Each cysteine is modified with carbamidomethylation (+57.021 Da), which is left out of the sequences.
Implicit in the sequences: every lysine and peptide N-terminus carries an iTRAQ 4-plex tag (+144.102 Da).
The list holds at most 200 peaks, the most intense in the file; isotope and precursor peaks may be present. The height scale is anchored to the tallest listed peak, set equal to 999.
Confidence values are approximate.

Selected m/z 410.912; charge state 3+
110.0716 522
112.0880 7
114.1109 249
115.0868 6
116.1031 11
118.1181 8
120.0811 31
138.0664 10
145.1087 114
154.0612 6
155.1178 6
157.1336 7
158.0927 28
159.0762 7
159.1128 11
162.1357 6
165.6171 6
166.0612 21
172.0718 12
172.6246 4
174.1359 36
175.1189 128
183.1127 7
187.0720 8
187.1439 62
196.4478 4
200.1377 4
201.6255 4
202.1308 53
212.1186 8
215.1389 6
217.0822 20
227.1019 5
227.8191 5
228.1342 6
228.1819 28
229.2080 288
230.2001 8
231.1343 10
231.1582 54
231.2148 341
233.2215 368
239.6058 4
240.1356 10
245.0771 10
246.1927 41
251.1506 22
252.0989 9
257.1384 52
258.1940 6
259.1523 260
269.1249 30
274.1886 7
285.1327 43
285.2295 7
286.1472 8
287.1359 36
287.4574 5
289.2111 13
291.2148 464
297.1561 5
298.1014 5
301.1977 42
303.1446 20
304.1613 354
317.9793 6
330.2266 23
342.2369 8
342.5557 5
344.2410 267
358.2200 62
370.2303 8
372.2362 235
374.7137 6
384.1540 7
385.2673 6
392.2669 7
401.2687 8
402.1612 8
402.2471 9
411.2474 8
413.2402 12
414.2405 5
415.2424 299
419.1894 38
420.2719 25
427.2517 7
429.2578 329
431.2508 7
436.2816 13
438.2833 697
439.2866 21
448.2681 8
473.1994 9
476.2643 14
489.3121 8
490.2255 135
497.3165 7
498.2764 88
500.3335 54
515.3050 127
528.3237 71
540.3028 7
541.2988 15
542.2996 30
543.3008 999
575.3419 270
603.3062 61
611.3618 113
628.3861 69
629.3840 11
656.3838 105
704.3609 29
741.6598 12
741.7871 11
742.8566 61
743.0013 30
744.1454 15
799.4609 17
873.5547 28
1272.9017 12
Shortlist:
* GGLGNIHFK - very strong, 99%
Calculated mass: 1229.7124 Da
Matched intensity: 60%
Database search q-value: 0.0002
Protein match: GTPase Obg (obg, Q5F5D9)
Location: 123-131
Species: Neisseria gonorrhoeae
Residues whose order the peaks leave open: none
Assignments: b5 at 543.3008; y2 at 438.2833; immonium H at 110.0716; y1 at 291.2148; b4 at 429.2578; y3 at 575.3419; a3 at 344.2410; b2 at 259.1523; tag reporter at 114.1109; b3 at 372.2362; y8++ at 515.3050; cleaved tag at 145.1087; b6 at 656.3838; a6 at 628.3861; a2 at 231.1582; b1 at 202.1308; HF-CO internal at 257.1384; HF internal at 285.1327; a1 at 174.1359; immonium F at 120.0811; y2-H2O at 420.2719; IH internal at 251.1506; y2 iso1 at 439.2866; GN internal at 172.0718; a6 iso1 at 629.3840; tag reporter at 116.1031; y1-NH3 at 274.1886; NI internal at 228.1342; NI-CO internal at 200.1377

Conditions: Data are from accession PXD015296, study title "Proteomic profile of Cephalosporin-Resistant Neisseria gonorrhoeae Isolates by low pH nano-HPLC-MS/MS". The analysed material came from Neisseria gonorrhoeae. Recorded for this sample: material: cells; medium: GC agar; time: 20 h growth; extract: whole-cell lysate, tryptic peptides; itraq channels: reference strain ATCC 49226 (114) and three cephalosporin-resistant clinical isolates (115, 116, 117). Digestion was done with trypsin. The experiment used Q Exactive as its mass spectrometer.